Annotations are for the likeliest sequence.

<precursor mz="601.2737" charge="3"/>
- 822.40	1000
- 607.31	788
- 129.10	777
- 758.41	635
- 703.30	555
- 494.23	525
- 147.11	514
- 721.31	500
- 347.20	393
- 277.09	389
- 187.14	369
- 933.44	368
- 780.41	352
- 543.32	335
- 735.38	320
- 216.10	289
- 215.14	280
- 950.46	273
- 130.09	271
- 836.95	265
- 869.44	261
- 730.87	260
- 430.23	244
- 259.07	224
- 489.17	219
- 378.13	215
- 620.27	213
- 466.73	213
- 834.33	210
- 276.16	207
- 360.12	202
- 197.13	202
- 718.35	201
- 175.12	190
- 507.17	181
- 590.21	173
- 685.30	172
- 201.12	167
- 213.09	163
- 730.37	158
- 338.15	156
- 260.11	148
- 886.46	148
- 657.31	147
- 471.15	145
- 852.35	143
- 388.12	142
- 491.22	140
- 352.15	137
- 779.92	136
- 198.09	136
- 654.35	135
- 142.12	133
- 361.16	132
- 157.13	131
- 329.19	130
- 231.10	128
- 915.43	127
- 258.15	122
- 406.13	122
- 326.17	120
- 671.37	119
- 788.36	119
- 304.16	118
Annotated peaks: y1 +K 147.11 | y2 +E 276.16 | y3 +A 347.20 | y4 +M(+15.99) 494.23 | y5 +L 607.31 | y5++ 304.16 | y6 +Q 735.38 | y7 +S 822.40 | y8 +Q 950.46 | b2 +LT 215.14 | b4 +EM(+15.99) 491.22 | b5 +E 620.27 | b6 +T 721.31 | b7 +M 852.35 | y1-H2O 129.10 | y1-NH3 130.09 | y2-H2O 258.15 | y3-H2O 329.19 | y4-CH4SO 430.23 | y5-CH4SO 543.32 | y6-NH3 718.35 | y7-CH4SO 758.41 | y8-CH4SO 886.46 | y8-NH3 933.44 | y8-H2O++ 466.73 | b2-H2O 197.13 | b3-H2O 326.17 | b6-CH4SO 657.31 | b6-H2O 703.30 | b7-CH4SO 788.36 | b7-H2O 834.33 | a2 187.14 | internal QS-H2O 198.09 | internal TE-H2O 213.09 | internal QS 216.10 | internal TE 231.10 | internal EM(+15.99)-H2O 259.07 | internal MQ 260.11 | internal EM(+15.99) 277.09 | internal TEM(+15.99)-H2O 360.12 | internal TEM(+15.99) 378.13 | internal EM(+15.99)E-H2O 388.12 | internal EM(+15.99)E 406.13 | internal TEM(+15.99)E 507.17
Likeliest peptide: LTEM(+15.99)ETMQSQLM(+15.99)AEK
Posterior probability: 0.99
Elemental formula: C72H124N18O29S3; Theoretical neutral mass: 1800.7944 Da; Error: +2.7 ppm; Matched intensity: 78%; Bonds covered: 12 of 14; Neutral mass: 1800.799 Da

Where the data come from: Sample details: strain: H9c2. enzyme=trypsin. The spectra were recorded with HCD fragmentation.